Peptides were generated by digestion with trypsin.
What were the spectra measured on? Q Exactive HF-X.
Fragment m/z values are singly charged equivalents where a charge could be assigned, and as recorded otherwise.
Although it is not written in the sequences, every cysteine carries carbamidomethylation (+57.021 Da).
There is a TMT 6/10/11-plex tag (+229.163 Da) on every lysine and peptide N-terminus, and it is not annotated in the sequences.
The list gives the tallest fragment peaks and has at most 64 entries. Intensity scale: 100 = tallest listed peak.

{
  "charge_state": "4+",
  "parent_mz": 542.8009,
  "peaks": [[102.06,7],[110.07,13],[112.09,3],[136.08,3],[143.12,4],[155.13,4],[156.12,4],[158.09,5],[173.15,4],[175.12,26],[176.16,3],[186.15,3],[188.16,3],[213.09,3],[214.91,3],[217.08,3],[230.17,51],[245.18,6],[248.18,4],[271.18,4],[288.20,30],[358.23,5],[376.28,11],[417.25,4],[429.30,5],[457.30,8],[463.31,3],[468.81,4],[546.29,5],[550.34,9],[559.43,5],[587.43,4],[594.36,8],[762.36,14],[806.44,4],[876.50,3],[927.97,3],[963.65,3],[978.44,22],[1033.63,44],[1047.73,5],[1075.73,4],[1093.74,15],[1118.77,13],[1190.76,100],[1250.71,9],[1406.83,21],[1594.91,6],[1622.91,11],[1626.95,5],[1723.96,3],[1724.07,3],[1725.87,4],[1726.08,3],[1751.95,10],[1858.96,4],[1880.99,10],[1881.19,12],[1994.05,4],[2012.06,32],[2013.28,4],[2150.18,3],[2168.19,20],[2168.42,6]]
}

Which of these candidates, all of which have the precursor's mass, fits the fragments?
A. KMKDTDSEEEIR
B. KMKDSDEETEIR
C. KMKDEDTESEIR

A: KMKDTDSEEEIR. For the b and y ions, the match counts are 13 for A, 10 for B and 10 for C.

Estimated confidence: 99%
Fragment matches: 102.06 = Imm-E | 112.09 = Imm-R-NH3 | 158.09 = y1-NH3 | 175.12 = y1 | 217.08 = internal DT | 230.17 = tag ion | 271.18 = y2-NH3 | 288.20 = y2 | 417.25 = y3 | 546.29 = y4 | 559.43 = a1 | 587.43 = b1 | 762.36 = y6 | 978.44 = y8 | 1047.73 = a3 | 1075.73 = b3 | 1190.76 = b4 | 1406.83 = b6 | 1594.91 = a8 | 1622.91 = b8 | 1723.96 = a9 | 1751.95 = b9 | 1880.99 = b10 | 2168.19 = precursor